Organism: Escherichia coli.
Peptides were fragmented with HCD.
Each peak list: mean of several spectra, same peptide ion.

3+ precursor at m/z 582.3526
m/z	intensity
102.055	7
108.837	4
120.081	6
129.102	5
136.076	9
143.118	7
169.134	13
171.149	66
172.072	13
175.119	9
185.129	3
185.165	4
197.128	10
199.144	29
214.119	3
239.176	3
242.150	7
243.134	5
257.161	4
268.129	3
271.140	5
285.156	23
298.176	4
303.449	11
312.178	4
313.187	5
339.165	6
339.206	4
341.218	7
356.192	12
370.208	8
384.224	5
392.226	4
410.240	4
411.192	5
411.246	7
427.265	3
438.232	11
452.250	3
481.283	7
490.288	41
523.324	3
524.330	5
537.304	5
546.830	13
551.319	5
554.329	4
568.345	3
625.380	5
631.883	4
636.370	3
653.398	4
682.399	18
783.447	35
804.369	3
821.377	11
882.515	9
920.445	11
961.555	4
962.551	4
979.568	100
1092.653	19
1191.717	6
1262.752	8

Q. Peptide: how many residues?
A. Peptide length = 17 residues.

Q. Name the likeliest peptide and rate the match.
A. VVNGIAVLPVTGTLVHR (0.99)

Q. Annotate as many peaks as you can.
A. 979.57 is y9, 171.15 is a2, 490.29 is y9^2+, 783.45 is y7, 199.14 is b2, 285.16 is int. NGI, 1092.65 is y10, 682.40 is y6, 172.07 is int. NG, 546.83 is y10^2+, 169.13 is int. PV-28, 356.19 is int. NGIA, 197.13 is int. PV, 175.12 is y1, 882.52 is y8, 1262.75 is y12, 370.21 is b4, 242.15 is int. GIA, 411.25 is y3, 341.22 is int. GIAV, 481.28 is y9-18^2+, 1191.72 is y11, 271.14 is int. VNG, 313.19 is b3, 537.30 is b6-17, 524.33 is y4, 384.22 is int. VNGI, 625.38 is y5, 312.18 is y2, 554.33 is b6, 298.18 is int. PVT, 392.23 is y7^2+, 631.88 is y12^2+, 653.40 is b7, 962.55 is y9-17, 961.56 is y9-18, 214.12 is int. VN, 185.13 is int. IA, 636.37 is b7-17

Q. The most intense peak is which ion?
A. m/z 979.568 corresponds to y9, i.e. the last 9 residues (PVTGTLVHR), charge 1+.